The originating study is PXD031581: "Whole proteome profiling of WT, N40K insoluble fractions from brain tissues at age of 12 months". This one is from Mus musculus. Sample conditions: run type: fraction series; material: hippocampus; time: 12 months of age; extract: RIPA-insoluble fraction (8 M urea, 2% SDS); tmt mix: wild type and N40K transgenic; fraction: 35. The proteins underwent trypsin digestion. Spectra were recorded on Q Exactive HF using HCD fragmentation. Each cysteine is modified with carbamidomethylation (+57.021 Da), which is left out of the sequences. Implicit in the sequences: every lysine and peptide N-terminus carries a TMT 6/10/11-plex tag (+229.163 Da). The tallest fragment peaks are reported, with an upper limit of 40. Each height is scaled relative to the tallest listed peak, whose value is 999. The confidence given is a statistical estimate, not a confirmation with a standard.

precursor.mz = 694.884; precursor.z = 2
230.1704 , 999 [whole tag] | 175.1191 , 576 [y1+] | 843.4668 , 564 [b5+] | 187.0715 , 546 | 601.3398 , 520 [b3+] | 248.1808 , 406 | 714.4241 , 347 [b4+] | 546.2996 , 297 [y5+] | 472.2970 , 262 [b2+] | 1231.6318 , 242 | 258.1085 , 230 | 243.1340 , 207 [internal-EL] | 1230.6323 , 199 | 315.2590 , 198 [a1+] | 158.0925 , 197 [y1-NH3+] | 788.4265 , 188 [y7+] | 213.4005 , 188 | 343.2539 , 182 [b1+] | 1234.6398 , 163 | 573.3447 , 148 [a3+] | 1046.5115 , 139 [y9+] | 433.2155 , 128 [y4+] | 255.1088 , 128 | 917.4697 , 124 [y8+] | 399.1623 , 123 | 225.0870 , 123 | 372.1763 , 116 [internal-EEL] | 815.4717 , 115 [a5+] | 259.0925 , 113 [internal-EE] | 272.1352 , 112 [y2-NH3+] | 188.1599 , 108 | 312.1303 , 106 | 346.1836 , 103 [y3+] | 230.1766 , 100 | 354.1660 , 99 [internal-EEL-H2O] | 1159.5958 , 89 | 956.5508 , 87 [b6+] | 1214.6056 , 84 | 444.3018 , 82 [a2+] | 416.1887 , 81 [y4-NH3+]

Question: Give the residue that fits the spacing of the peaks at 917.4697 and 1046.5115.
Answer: Here the gap is 129.0418, a match for glutamate (E) with its residue mass of 129.0426.

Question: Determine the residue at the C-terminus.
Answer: Arginine [R].

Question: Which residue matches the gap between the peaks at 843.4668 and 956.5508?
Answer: The difference is 113.0840, which corresponds to leucine or isoleucine (L/I), residue mass 113.0841.

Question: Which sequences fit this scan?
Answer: LEELELSGNR
Reliability: 99%

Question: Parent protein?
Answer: Leucine-rich repeat-containing protein 4B (Lrrc4b, P0C192), residues 233 to 242.

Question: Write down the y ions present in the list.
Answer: y1, y3, y4, y5, y7, y8 and y9.

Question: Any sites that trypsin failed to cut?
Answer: No.

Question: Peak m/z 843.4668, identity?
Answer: Peak m/z 843.4668 -> b5+: the first 5 residues (LEELE), charge 1+.